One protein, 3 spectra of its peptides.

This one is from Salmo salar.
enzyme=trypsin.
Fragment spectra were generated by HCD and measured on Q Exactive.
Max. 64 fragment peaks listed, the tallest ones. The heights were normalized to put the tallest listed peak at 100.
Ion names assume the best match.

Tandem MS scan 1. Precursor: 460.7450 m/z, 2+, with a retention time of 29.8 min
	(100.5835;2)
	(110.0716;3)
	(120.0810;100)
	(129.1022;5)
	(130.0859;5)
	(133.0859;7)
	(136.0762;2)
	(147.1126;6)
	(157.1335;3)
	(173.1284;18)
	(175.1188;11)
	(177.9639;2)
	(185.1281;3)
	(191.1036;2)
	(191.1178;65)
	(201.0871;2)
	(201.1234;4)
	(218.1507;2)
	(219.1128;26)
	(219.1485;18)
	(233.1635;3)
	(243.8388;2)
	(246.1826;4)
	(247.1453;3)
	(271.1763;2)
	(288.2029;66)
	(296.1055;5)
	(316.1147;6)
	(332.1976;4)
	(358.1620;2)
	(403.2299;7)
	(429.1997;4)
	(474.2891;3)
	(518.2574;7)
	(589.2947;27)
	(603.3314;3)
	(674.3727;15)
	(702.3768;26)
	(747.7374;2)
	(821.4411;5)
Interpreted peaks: y1 = 175.1188; y2 = 288.2029; y5 = 589.2947; y6 = 702.3768; b2 = 219.1128; b3 = 332.1976; b4 = 403.2299; b5 = 518.2574; y2-NH3 = 271.1763; a2 = 191.1178; internal-LA-CO = 157.1335; internal-LA = 185.1281; imm. F = 120.0810
Hits: {"AFLADDIR": "almost certain, 99%"}
Probably mixed in: VFAEDLVK, charge 2, m/z 460.76; its peaks: y1 = 147.1126; y2 = 246.1826; b2 = 247.1453; y4 = 474.2891; y5 = 603.3314; y6 = 674.3727; y7 = 821.4411

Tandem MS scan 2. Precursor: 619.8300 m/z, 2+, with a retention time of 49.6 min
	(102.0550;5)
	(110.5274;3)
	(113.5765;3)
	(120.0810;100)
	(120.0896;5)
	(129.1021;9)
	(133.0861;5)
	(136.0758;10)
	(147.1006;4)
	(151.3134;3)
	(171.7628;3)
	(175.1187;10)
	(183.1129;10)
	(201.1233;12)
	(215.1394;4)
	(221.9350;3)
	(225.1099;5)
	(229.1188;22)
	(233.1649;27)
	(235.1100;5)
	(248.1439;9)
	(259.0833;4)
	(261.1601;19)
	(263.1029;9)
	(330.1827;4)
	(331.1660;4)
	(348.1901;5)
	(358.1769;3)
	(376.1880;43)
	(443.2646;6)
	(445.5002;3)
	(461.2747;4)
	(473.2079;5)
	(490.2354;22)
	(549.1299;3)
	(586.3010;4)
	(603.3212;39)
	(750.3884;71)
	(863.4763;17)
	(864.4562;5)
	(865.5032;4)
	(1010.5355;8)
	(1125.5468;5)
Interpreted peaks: y1 = 175.1187; y4 = 490.2354; y5 = 603.3212; y6 = 750.3884; y8 = 1010.5355; y9 = 1125.5468; b2 = 229.1188; b3 = 376.1880; b7 = 863.4763; y4-NH3 = 473.2079; y5-NH3 = 586.3010; b3-H2O = 358.1769; a2 = 201.1233; a3 = 348.1901; internal-FL-CO = 233.1649; internal-FL = 261.1601; internal-DF = 263.1029; imm. F = 120.0810
Hits: {"LDFLFLNSNR": "almost certain, 99%"}

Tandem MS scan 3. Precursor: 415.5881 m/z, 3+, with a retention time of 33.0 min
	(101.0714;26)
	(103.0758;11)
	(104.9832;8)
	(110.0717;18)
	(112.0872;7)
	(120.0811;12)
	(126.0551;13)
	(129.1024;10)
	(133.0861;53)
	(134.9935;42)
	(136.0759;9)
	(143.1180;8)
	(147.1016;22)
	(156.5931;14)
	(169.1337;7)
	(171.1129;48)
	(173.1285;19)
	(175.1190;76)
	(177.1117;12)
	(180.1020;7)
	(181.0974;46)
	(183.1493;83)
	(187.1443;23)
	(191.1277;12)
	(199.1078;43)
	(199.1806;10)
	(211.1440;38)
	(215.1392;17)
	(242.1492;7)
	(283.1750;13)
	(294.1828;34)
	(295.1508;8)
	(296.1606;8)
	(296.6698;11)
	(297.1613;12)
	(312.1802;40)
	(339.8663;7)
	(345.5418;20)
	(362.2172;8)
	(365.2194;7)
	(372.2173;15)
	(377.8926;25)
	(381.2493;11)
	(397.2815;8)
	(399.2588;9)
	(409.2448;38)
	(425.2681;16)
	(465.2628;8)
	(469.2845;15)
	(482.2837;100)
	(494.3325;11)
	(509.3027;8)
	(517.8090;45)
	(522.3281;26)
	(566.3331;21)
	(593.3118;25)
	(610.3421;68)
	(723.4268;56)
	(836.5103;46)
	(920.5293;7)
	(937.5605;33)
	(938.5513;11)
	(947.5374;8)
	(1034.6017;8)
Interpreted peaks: y1 = 175.1190; y2 = 312.1802; y2 2+ = 156.5931; y4 = 482.2837; y5 = 610.3421; y6 = 723.4268; y6 2+ = 362.2172; y7 = 836.5103; y8 = 937.5605; y8 2+ = 469.2845; y9 = 1034.6017; y9 2+ = 517.8090; y9 3+ = 345.5418; y10 2+ = 566.3331; y10 3+ = 377.8926; b2 = 211.1440; b4 = 409.2448; b5 = 522.3281; y2-NH3 = 295.1508; y5-NH3 = 593.3118; y5-NH3 2+ = 297.1613; y8-NH3 = 920.5293; a2 = 183.1493; a4 = 381.2493; a5 = 494.3325; internal-GL-CO = 143.1180; internal-GL = 171.1129; internal-PT-H2O = 181.0974; internal-TL-CO = 187.1443; internal-PT = 199.1078; internal-TL = 215.1392; internal-LQ = 242.1492; internal-PPT = 296.1606; imm. Q = 101.0714; imm. H = 110.0717; imm. R-NH3 = 112.0872
Hits: {"LPPTLLQGLHR": "almost certain, 99%"}

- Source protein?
  Leucine-rich alpha-2-glycoprotein isoform X1 (LOC106571173, A0A1S3M888).

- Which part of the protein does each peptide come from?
  LPPTLLQGLHR (282-292), LDFLFLNSNR (293-302), AFLADDIR (352-359).

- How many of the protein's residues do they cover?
  Covered: 29 of 381 residues = 8%.